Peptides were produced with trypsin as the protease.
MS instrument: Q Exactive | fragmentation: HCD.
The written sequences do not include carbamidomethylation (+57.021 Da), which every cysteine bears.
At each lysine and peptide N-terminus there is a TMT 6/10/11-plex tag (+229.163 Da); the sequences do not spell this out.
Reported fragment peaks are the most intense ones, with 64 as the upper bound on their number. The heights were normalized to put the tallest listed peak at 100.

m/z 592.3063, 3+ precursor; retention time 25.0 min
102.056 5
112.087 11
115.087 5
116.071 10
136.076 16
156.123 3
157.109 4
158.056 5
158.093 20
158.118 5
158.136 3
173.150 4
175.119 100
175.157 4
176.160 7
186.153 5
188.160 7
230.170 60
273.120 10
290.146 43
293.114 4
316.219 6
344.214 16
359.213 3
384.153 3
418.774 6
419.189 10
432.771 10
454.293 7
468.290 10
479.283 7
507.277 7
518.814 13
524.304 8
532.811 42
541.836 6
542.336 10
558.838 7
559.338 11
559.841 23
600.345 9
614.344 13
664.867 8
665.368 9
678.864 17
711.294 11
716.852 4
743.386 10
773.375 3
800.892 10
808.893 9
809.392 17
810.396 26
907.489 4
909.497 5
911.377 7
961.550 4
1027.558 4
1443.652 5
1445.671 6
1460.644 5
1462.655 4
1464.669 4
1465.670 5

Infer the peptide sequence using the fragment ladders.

The precursor's neutral mass is 1773.897 Da, given m/z 592.3063 and charge 3+.

With water plus a proton (19.018) as the starting point, the y ladder from the C-terminus reads:
y1 175.119: +156.101 = R
y2 290.146: +115.027 = D
y3 419.189: +129.043 = E
y5 711.294: +292.105 = maybe E + Y; order not shown
y7 911.377: +200.083 = maybe A + E; order not shown
Delta mass, final y ion to intact peptide (MH+): 863.53 = residues not identified by this step

We read the b series from the N-terminus, starting from a proton (1.007):
b1 344.214: +343.207 = N with the terminal +229.16
b2 507.277: +163.063 = Y

The complement of y 911.377 lies 357.26 from b 507.277: K(+229.16)

Sequence with mass gaps: NYK[gap 200.083][gap 292.105]EDR.

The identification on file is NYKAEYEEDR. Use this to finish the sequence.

200.083: AE, 200.080 by calculation
292.105: YE, 292.106 by calculation
Total: 1773.894 Da calculated, 1773.897 Da from the precursor.

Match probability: 0.99
Fragment ions: [(102.056, "imm. E"), (112.087, "imm. R-NH3"), (136.076, "imm. Y"), (157.109, "y1-H2O+"), (158.093, "y1-NH3+"), (175.119, "y1+"), (230.170, "intact tag"), (273.120, "y2-NH3+"), (290.146, "y2+"), (293.114, "EY internal"), (316.219, "a1+"), (344.214, "b1+"), (419.189, "y3+"), (432.771, "b3++"), (468.290, "b4++"), (479.283, "a2+"), (507.277, "b2+"), (532.811, "b5++"), (614.344, "b6++"), (678.864, "b7++"), (711.294, "y5+"), (743.386, "b8++"), (800.892, "b9++"), (911.377, "y7+")]